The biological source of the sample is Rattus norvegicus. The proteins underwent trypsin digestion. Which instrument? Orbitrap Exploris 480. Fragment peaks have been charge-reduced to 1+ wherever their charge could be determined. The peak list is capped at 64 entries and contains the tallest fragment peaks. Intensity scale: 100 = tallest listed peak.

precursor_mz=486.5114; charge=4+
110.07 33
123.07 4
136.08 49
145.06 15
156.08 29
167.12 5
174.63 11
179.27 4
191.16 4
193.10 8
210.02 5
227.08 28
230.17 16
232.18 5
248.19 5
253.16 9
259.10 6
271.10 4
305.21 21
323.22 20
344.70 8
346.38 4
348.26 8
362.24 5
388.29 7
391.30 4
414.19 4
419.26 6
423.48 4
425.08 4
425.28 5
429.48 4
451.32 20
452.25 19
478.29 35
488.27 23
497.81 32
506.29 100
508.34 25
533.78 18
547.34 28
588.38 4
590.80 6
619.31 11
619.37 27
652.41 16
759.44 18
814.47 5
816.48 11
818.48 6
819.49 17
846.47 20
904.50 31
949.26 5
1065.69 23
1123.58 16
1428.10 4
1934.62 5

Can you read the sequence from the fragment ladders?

The precursor, m/z 486.5114 with charge state 4+, has neutral mass 1942.016 Da.

y series, C-terminal end first, starting from the mass of water plus a proton (19.018):
y1 156.08: +137.06 = H
y2 588.38: +432.30 = K(+304.21)
y? 759.44: +171.06 = a mass that would fit G + N
y? 846.47: +87.03 = S
y? 1123.58: +277.11 = a mass that would fit N + Y
Between the last y ion and the whole peptide (MH+): 819.44 = residues left unassigned

b ions, from the N-terminus, starting at a proton (1.007):
b1 362.24: +361.23 = G with the terminal +304.21
b2 419.26: +57.02 = G
b3 506.29: +87.03 = S
b4 619.37: +113.08 = L/I

b 619.37 plus y 1123.58 differs from the neutral mass plus two protons by 201.08 = a mass that would fit N + S

What the steps support is [+304.2071]-GGSL[gap 201.08][gap 277.11]S[gap 171.06]K[+304.2071]H; they leave the rest open. Read L as L or I.

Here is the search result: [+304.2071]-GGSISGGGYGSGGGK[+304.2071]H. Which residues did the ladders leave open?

SGG weighs 201.075, for the gap of 201.08.
GYG weighs 277.106, for the gap of 277.11.
GGG weighs 171.064, for the gap of 171.06.
Its calculated mass is 1942.015 Da, and the precursor gives 1942.016.

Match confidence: near certain
Identified fragments: 110.07 (imm H), 136.08 (imm Y), 145.06 (internal-GS), 156.08 (y1), 259.10 (internal-SGGG), 305.21 (tag ion), 362.24 (b1), 419.26 (b2), 452.25 (y7(2+)), 478.29 (a3), 488.27 (b3-H2O), 506.29 (b3), 533.78 (y8(2+)), 588.38 (y2), 590.80 (y10(2+)), 619.31 (y11(2+)), 619.37 (b4), 759.44 (y5), 846.47 (y6), 1123.58 (y9)